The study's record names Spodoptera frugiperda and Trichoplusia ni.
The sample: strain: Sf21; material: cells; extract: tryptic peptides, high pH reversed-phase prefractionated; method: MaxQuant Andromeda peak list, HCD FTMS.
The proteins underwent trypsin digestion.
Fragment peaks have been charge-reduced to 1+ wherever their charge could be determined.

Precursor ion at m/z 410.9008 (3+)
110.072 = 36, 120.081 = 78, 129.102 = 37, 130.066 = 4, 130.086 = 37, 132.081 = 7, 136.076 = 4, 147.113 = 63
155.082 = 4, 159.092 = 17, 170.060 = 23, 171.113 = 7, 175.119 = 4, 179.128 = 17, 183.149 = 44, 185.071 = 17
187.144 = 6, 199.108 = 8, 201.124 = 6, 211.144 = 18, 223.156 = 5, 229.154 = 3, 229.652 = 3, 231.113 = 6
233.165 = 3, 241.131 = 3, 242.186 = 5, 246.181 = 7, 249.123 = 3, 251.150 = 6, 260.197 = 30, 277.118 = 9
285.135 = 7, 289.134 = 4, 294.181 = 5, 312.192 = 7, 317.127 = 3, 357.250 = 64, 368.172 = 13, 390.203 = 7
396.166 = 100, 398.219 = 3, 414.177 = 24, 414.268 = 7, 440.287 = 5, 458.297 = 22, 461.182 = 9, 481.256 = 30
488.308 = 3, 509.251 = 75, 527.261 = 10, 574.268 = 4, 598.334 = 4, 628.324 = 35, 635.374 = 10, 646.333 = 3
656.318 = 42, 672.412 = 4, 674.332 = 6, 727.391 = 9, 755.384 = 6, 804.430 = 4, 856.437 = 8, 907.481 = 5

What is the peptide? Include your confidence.
1. EFHIFVTPLK, near certain

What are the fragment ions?
110.072 imm(H) | 120.081 imm(F) | 129.102 y1-H2O | 130.086 y1-NH3 | 147.113 y1 | 171.113 TP-CO internal | 179.128 y3++ | 183.149 PL-CO internal | 199.108 TP internal | 201.124 VT internal | 211.144 PL internal | 223.156 HI-CO internal | 229.652 y4++ | 242.186 y2-H2O | 249.123 a2 | 251.150 HI internal | 260.197 y2 | 277.118 b2 | 285.135 FH internal | 294.181 TPL-H2O internal | 312.192 TPL internal | 357.250 y3 | 396.166 b3-H2O | 398.219 FHI internal | 414.177 b3 | 440.287 y4-H2O | 458.297 y4 | 509.251 b4-H2O | 527.261 b4 | 646.333 a5 | 656.318 b5-H2O | 674.332 b5 | 755.384 b6-H2O | 856.437 b7-H2O

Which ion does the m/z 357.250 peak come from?
Ion: y3. m/z: 357.250. Corresponds to the last 3 residues (PLK), charge 1+.